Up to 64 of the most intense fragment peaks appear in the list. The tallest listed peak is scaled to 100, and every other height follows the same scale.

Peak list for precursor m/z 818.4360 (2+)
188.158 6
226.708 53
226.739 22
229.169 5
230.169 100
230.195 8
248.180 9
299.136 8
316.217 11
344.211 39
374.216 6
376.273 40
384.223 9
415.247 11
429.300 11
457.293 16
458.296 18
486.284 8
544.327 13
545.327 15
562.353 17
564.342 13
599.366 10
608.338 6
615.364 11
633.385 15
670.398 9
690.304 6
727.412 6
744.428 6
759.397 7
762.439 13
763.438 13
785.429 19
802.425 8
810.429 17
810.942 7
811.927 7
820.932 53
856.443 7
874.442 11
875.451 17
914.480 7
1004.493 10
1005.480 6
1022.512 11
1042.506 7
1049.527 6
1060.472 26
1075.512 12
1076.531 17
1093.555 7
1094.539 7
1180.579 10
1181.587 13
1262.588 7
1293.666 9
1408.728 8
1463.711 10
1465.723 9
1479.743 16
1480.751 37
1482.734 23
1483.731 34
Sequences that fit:
1. [TMT6plex]-NLSASGDEAWK[TMT6plex] (99%)
Formula: C66[13C]8H116N16[15N]2O23
Monoisotopic mass: 1634.8670 Da
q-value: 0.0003
Order not shown by the fragments: S5-D7
Peak annotations: {"376.273": "y1+", "562.353": "y2+", "633.385": "y3+", "762.439": "y4+", "344.211": "b1+", "457.293": "b2+", "544.327": "b3+", "615.364": "b4+", "874.442": "b7+", "545.327": "y2-NH3+", "744.428": "y4-H2O+", "1004.493": "y7-NH3+", "1075.512": "y8-NH3+", "856.443": "b7-H2O+", "316.217": "a1+", "429.300": "a2+", "230.169": "cleaved tag", "1005.480": "y7-NH3+ iso1"}

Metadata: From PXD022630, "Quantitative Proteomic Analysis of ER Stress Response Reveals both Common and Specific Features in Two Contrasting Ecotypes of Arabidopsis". Material from Arabidopsis thaliana was analysed. The enzyme used for digestion was trypsin. Fragmentation by HCD; spectra measured on Q Exactive.